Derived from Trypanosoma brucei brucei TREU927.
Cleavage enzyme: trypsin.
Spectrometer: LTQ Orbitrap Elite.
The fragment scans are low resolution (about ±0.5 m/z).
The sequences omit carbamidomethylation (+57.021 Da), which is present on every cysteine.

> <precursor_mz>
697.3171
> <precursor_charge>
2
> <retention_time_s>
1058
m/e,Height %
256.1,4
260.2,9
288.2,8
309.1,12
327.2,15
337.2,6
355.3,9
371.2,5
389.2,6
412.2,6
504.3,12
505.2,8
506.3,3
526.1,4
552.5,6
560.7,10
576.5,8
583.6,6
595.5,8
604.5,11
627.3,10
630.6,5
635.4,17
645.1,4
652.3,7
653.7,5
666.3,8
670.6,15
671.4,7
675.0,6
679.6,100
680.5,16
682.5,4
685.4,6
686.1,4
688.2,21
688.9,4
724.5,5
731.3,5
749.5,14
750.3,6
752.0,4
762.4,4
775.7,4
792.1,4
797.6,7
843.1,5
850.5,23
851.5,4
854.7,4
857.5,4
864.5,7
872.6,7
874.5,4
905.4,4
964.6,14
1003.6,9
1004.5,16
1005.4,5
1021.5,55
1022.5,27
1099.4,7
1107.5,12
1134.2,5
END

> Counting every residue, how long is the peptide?
It contains 13 residues.

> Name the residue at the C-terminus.
Lysine, i.e. K.

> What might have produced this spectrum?
#1 EGSVGNTNMDELK (confidence 99%)

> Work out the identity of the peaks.
* 256.1 = b3-H2O
* 260.2 = y2
* 355.3 = b4-H2O
* 371.2 = y3-H2O
* 389.2 = y3
* 412.2 = b5-H2O
* 504.3 = y4
* 560.7 = y10++
* 604.5 = y11++
* 627.3 = b7-H2O
* 635.4 = y5
* 688.2 = precursor-H2O++
* 749.5 = y6
* 850.5 = y7
* 851.5 = y7 iso1
* 964.6 = y8
* 1003.6 = y9-H2O
* 1004.5 = y9-NH3
* 1005.4 = b10
* 1021.5 = y9
* 1022.5 = y9 iso1

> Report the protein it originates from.
RNA-editing complex protein MP81 (25N14.30, Q586L9), residues 587 to 599.

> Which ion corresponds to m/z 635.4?
It is y5 at m/z 635.4: the last 5 residues (MDELK), charge 1+.

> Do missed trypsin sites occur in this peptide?
The peptide contains none.